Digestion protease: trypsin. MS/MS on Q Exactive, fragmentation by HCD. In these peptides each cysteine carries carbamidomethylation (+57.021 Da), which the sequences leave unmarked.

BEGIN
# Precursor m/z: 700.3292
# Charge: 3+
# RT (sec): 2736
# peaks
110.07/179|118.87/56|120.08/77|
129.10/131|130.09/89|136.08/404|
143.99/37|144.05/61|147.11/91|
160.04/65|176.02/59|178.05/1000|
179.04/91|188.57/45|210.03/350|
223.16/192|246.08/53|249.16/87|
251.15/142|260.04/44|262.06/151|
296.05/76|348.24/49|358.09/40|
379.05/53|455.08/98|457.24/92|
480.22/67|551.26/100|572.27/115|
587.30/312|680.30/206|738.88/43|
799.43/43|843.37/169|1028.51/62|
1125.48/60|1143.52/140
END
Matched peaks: {"147.11": "y(1)", "457.24": "y(3)", "572.27": "y(4)", "799.43": "y(6)", "1028.51": "y(8)", "1143.52": "y(9)", "251.15": "b(2)", "480.22": "b(4)", "551.26": "b(5)", "680.30": "b(6)", "843.37": "b(7)", "129.10": "y(1)-H2O", "130.09": "y(1)-NH3", "223.16": "a(2)", "110.07": "H immonium", "120.08": "F immonium", "136.08": "Y immonium"}
Proposed sequence: HINDAEYIDDNVKDYFK
Confidence in the match: confident, 99%
Elemental formula: C94H135N23O32 | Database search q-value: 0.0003 | Neutral mass: 2097.966 Da | Order taken from the database: H1-I2, N3-D4, D10-N11, V12-K13, Y15-F16